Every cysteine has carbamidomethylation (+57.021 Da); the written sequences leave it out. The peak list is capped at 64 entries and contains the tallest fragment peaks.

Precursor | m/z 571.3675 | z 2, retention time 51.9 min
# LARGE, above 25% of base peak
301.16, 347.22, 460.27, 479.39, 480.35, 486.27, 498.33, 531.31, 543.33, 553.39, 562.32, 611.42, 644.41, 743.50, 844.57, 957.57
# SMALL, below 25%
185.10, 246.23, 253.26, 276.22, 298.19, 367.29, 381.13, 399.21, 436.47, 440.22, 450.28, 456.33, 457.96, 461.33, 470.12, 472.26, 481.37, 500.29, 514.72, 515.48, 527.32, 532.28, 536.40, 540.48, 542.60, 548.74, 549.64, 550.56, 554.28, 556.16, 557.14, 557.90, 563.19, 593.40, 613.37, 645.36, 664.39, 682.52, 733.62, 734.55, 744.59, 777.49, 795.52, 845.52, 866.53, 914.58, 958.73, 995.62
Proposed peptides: {"ALITVLALAEK": 0.99}
PTMs: none | Theoretical neutral mass: 1140.7118 Da | Error: +7.6 ppm | Intensity explained: 60% | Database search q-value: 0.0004 | Measured neutral mass: 1140.720 Da
Interpreted peaks: 185.10 (b2), 276.22 (y2), 298.19 (b3), 347.22 (y3), 381.13 (b4-H2O), 399.21 (b4), 460.27 (y4), 461.33 (y4 M+1), 479.39 (y9(2+)), 480.35 (b5-H2O), 481.37 (b5-H2O M+1), 498.33 (b5), 531.31 (y5), 532.28 (y5 M+1), 562.32 (precursor-H2O(2+)), 593.40 (b6-H2O), 611.42 (b6), 644.41 (y6), 645.36 (y6 M+1), 664.39 (b7-H2O), 682.52 (b7), 743.50 (y7), 744.59 (y7 M+1), 777.49 (b8-H2O), 795.52 (b8), 844.57 (y8), 845.52 (y8 M+1), 866.53 (b9), 957.57 (y9), 958.73 (y9 M+1), 995.62 (b10)

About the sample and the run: Recorded with CID fragmentation (instrument: Orbitrap Fusion ETD). Low-resolution MS/MS; allow 0.5 m/z on fragment masses. Source: synthetic peptides.